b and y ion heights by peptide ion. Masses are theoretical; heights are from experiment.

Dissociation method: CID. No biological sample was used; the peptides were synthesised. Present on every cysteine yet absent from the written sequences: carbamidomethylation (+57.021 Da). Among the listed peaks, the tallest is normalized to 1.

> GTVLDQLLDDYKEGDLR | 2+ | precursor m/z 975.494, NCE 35
288.203[0.33] y2 / 371.229[0.02] b4 / 460.251[0.13] y4 / 486.256[0.03] b5 / 498.243[0.02] y8^2 /
555.757[0.01] y9^2 / 589.294[0.21] y5 / 612.299[0.02] y10^2 / 614.314[0.07] b6 / 668.841[0.02] y11^2 /
681.351[0.02] b12^2 / 717.389[0.17] y6 / 727.398[0.14] b7 / 732.870[0.18] y12^2 / 790.384[0.15] y13^2 /
831.896[0.02] b15^2 / 840.483[0.09] b8 / 846.926[0.29] y14^2 / 880.452[0.75] y7 / 888.439[0.03] b16^2 /
896.460[0.11] y15^2 / 946.984[0.04] y16^2 / 955.509[0.13] b9 / 995.479[0.59] y8 / 1070.536[0.17] b10 /
1110.506[0.68] y9 / 1223.590[0.73] y10 / 1233.600[0.08] b11 / 1336.674[0.37] y11 / 1361.695[0.05] b12 /
1464.733[0.09] y12 / 1490.737[0.15] b13 / 1547.759[0.01] b14 / 1579.760[0.21] y13 / 1662.786[1.00] b15 /
1692.844[0.03] y14 / 1775.870[0.04] b16

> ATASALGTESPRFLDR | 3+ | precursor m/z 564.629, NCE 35
173.092[0.04] b2 / 175.119[0.02] y1 / 244.129[0.01] b3 / 331.161[0.03] b4 / 402.198[0.15] b5 /
403.230[0.02] y3 / 445.746[0.10] y7^2 / 510.267[0.11] y8^2 / 515.282[0.20] b6 / 550.298[0.04] y4 /
572.304[0.02] b7 / 589.302[0.64] y10^2 / 645.844[0.78] y11^2 / 673.352[0.02] b8 / 681.362[0.28] y12^2 /
701.870[0.04] b14^2 / 724.878[0.49] y13^2 / 759.383[0.02] b15^2 / 760.397[1.00] y14^2 / 802.394[0.03] b9 /
803.452[0.01] y6 / 810.921[0.02] y15^2 / 889.426[0.02] b10

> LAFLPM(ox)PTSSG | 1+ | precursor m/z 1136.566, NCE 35
445.281[0.02] b4 / 448.204[0.22] y5 / 542.334[0.08] b5 / 595.239[0.03] y6 / 689.369[0.16] b6 /
692.292[1.00] y7 / 786.422[0.02] b7 / 805.376[0.91] y8 / 887.470[0.08] b8 / 952.444[0.34] y9 /
974.502[0.08] b9 / 1023.482[0.09] y10 / 1061.534[0.16] b10

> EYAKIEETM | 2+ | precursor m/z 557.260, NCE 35
246.626[0.11] b4^2 / 251.106[1.00] y2 / 293.113[0.09] b2 / 364.150[0.06] b3 / 380.149[0.66] y3 /
411.207[0.03] y7^2 / 482.735[0.29] b8^2 / 492.245[0.14] b4 / 492.739[0.11] y8^2 / 509.191[0.57] y4 /
605.329[0.11] b5 / 622.275[0.77] y5 / 734.372[0.20] b6 / 750.370[0.49] y6 / 821.407[0.43] y7 /
863.415[0.26] b7 / 964.462[0.31] b8

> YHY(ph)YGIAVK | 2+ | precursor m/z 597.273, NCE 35
215.655[0.06] y4^2 / 246.181[0.05] y2 / 301.130[0.46] b2 / 317.218[0.09] y3 / 430.302[0.03] y4 /
439.168[0.01] b6^2 / 474.686[0.02] b7^2 / 487.324[0.07] y5 / 515.742[0.76] y8^2 / 524.220[0.03] b8^2 /
544.159[0.24] b3 / 650.387[0.18] y6 / 707.223[0.05] b4 / 764.244[0.03] b5 / 877.328[0.18] b6 /
893.417[1.00] y7 / 948.365[0.22] b7 / 1030.476[0.02] y8 / 1047.434[0.29] b8

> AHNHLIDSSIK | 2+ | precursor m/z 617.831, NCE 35
209.103[0.35] b2 / 260.197[0.05] y2 / 323.146[0.15] b3 / 347.229[0.04] y3 / 401.204[0.01] b7^2 /
434.261[0.89] y4 / 444.720[0.03] b8^2 / 456.761[0.04] y8^2 / 460.205[0.11] b4 / 488.236[0.09] b9^2 /
513.783[0.24] y9^2 / 544.778[0.08] b10^2 / 549.288[0.25] y5 / 573.289[0.32] b5 / 582.312[0.29] y10^2 /
662.372[0.33] y6 / 686.373[0.20] b6 / 775.456[0.32] y7 / 801.400[0.89] b7 / 888.432[0.04] b8 /
912.515[0.67] y8 / 975.464[0.07] b9 / 1026.558[1.00] y9 / 1088.548[0.12] b10

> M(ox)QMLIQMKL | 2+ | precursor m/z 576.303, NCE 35
260.197[0.48] y2 / 276.101[0.37] b2 / 373.236[0.04] y6^2 / 391.237[0.41] y3 / 407.142[0.43] b3 /
502.785[0.34] y8^2 / 510.756[0.54] b8^2 / 519.296[1.00] y4 / 520.226[0.96] b4 / 632.380[0.53] y5 /
633.310[0.63] b5 / 745.464[0.60] y6 / 761.368[0.36] b6 / 876.505[0.77] y7 / 892.409[0.80] b7 /
1004.563[0.05] y8 / 1020.504[0.05] b8

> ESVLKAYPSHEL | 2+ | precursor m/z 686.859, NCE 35
261.145[0.02] y2 / 316.150[0.07] b3 / 398.203[0.08] y3 / 429.234[0.06] b4 / 472.745[0.06] y8^2 /
485.235[0.06] y4 / 488.261[0.03] b9^2 / 529.287[0.06] y9^2 / 556.790[0.21] b10^2 / 557.329[0.12] b5 /
578.822[0.08] y10^2 / 582.288[0.69] y5 / 621.312[1.00] b11^2 / 622.338[0.16] y11^2 / 628.366[0.17] b6 /
745.352[0.24] y6 / 791.430[0.44] b7 / 816.389[0.30] y7 / 888.483[0.04] b8 / 944.484[0.19] y8 /
975.515[0.06] b9 / 1057.568[0.10] y9 / 1112.573[0.09] b10 / 1156.636[0.01] y10

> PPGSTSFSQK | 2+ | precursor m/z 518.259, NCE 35
195.113[0.02] b2 / 252.134[0.01] b3 / 339.166[0.01] b4 / 362.203[0.04] y3 / 440.214[0.02] b5 /
469.733[1.00] y9^2 / 509.272[0.27] y4 / 527.246[0.02] b6 / 596.304[0.03] y5 / 674.314[0.06] b7 /
697.352[0.03] y6 / 761.346[0.07] b8 / 784.384[0.04] y7 / 841.405[0.15] y8 / 889.405[0.12] b9 /
938.458[0.28] y9

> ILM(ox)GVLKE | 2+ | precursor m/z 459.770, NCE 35
148.060[0.13] y1 / 227.175[0.27] b2 / 276.155[0.22] y2 / 346.686[0.12] y6^2 / 374.211[0.24] b3 /
386.243[0.11] b7^2 / 389.239[0.15] y3 / 403.228[0.11] y7^2 / 431.232[0.04] b4 / 488.308[0.03] y4 /
530.301[0.23] b5 / 545.329[0.55] y5 / 643.385[0.38] b6 / 692.365[1.00] y6 / 771.480[0.24] b7 /
805.449[0.11] y7

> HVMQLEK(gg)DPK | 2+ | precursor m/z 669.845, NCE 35
237.135[0.10] b2 / 244.166[0.41] y2 / 359.193[0.02] y3 / 368.175[0.02] b3 / 496.234[0.04] b4 /
596.793[0.01] b9^2 / 601.330[0.10] y4 / 609.318[0.06] b5 / 730.373[0.07] y5 / 738.360[0.07] b6 /
843.457[0.06] y6 / 971.516[0.05] y7 / 980.498[0.06] b7 / 1095.525[1.00] b8 / 1102.556[0.37] y8 /
1192.578[0.01] b9 / 1201.625[0.03] y9

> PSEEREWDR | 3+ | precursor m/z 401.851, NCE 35
175.119[0.06] y1 / 185.092[0.02] b2 / 314.135[0.02] b3 / 364.664[0.02] b6^2 / 381.188[0.03] y5^2 /
445.709[0.15] y6^2 / 476.225[0.02] y3 / 510.231[0.29] y7^2 / 515.217[0.11] b8^2 / 553.747[1.00] y8^2

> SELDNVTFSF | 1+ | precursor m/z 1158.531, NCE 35
400.187[0.01] y3 / 445.193[0.05] b4 / 501.234[0.02] y4 / 559.236[0.09] b5 / 600.303[0.04] y5 /
658.304[0.53] b6 / 714.346[0.10] y6 / 759.352[0.25] b7 / 829.373[0.04] y7 / 906.420[1.00] b8 /
942.457[0.09] y8 / 993.452[0.81] b9